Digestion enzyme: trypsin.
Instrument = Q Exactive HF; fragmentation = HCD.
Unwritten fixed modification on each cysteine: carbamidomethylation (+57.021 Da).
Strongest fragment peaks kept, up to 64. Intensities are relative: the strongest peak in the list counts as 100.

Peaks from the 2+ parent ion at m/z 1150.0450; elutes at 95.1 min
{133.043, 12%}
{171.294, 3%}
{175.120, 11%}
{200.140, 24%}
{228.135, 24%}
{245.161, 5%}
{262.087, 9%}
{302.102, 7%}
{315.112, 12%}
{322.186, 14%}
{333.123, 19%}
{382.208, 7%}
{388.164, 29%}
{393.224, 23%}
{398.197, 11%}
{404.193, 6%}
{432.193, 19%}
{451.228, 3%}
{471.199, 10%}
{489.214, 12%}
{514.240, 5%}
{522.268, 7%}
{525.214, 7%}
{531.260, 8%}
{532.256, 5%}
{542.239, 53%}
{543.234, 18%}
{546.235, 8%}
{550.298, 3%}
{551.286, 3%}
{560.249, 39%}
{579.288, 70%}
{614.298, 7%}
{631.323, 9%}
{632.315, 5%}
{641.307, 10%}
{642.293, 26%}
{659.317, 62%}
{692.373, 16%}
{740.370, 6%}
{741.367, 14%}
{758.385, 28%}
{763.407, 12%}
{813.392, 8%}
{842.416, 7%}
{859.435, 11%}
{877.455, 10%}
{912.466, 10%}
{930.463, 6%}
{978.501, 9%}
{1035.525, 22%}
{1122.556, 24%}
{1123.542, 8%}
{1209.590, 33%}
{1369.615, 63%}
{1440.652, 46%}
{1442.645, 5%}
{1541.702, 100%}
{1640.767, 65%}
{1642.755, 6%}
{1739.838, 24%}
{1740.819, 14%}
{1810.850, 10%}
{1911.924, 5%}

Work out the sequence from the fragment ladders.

Precursor m/z 1150.0450, charge 2+, neutral mass 2298.075 Da.

y series (read from the C-terminus; start 19.018, water plus a proton):
y1 175.120: +156.102 = R
y2 322.186: +147.066 = F
y3 393.224: +71.038 = A
y4 522.268: +129.044 = E
y5 579.288: +57.020 = G
y6 692.373: +113.085 = L/I
y7 763.407: +71.034 = A
y8 877.455: +114.048 = N
y9 978.501: +101.046 = T
y10 1035.525: +57.024 = G
y11 1122.556: +87.031 = S
y12 1209.590: +87.034 = S
y13 1369.615: +160.025 = C(+57.02)
y14 1440.652: +71.037 = A
y15 1541.702: +101.050 = T
y16 1640.767: +99.065 = V
y17 1739.838: +99.071 = V
y19 1911.924: +172.086 = a mass that would fit A + T
Whole peptide (MH+) minus the last y ion: 387.16 = a gap, left open

In the b series, reading runs from the N-terminus and begins at a proton (1.007):
b2 228.135: +227.128 = a mass that would fit A + R, or L/I + N, or Q + V
b3 388.164: +160.029 = C(+57.02)
b4 489.214: +101.050 = T
b5 560.249: +71.035 = A
b6 659.317: +99.068 = V
b7 758.385: +99.068 = V
b8 859.435: +101.050 = T
b9 930.463: +71.028 = A

Putting the steps together: [227.128 Da]CTAVVTACSSGTNALGEAFR. This is not a full sequence. Mass does not tell L from I, so L stands for either.

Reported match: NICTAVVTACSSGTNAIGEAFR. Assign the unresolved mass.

NI accounts for the 227.128 gap (calc. 227.127).
Total: 2298.073 Da calculated, 2298.075 Da from the precursor.

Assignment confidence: 0.99
Interpreted peaks:
y1 175.120
y2 322.186
y3 393.224
y4 522.268
y5 579.288
y6 692.373
y7 763.407
y8 877.455
y9 978.501
y10 1035.525
y11 1122.556
y12 1209.590
y13 1369.615
y14 1440.652
y15 1541.702
y16 1640.767
y17 1739.838
y19 1911.924
b2 228.135
b3 388.164
b4 489.214
b5 560.249
b6 659.317
b7 758.385
b8 859.435
b9 930.463
b4-H2O 471.199
b5-H2O 542.239
b6-H2O 641.307
b6-NH3 642.293
b7-H2O 740.370
b7-NH3 741.367
b8-NH3 842.416
b9-H2O 912.466
a2 200.140
a5 532.256
a6 631.323
int CT 262.087
int CTA-H2O 315.112
int CTA 333.123
int CTAV 432.193
Imm-C(cam) 133.043